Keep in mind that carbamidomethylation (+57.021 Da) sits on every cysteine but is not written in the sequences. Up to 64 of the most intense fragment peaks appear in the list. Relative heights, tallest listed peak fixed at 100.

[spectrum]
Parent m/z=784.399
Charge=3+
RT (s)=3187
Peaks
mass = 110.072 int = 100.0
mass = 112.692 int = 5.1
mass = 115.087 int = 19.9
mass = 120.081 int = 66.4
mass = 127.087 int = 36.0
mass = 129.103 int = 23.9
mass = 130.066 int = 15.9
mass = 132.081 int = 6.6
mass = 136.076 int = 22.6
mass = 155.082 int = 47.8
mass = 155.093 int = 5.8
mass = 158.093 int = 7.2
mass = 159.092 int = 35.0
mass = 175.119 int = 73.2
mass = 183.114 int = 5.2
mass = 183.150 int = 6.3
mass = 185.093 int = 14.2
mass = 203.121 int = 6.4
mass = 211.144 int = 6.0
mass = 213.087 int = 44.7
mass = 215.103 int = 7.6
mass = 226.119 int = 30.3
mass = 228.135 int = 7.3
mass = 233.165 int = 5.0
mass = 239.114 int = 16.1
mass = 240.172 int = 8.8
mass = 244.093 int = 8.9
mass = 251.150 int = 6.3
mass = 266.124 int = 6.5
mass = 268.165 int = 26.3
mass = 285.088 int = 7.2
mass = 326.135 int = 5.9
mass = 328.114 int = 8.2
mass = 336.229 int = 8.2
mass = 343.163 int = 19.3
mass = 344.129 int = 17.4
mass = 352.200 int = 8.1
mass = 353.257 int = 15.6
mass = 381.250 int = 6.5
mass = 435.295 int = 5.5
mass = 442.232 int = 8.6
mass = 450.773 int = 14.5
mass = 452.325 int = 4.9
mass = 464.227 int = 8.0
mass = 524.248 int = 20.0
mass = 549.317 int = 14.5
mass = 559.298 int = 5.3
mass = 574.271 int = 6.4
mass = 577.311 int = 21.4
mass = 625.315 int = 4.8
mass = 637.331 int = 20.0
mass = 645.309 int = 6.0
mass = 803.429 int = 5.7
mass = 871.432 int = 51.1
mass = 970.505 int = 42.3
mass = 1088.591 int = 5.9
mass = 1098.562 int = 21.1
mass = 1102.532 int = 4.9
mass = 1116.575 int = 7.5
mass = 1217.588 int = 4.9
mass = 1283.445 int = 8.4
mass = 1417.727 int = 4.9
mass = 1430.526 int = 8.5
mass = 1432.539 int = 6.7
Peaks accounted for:
175.119,y1 +R
524.248,y4 +FSD
637.331,y5 +L
871.432,y7 +SF
970.505,y8 +V
1098.562,y9 +Q
158.093,y1-NH3
1417.727,y12-H2O
228.135,internal QV
251.150,internal LH
266.124,internal HQ
110.072,immonium H
120.081,immonium F
159.092,immonium W
Best candidate: FWSLRPESLHQVSFLFSDR (0.90)
PTMs: none
Monoisotopic mass: 2350.1859 Da
Share of listed intensity explained: 43%
From protein: Catalase (CAT, P04040)
Species: Homo sapiens
Residues the ladder does not order: F1-H10, S13-F14, F16-D18

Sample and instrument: The sample under study is from Homo sapiens. Fragmentation method: HCD.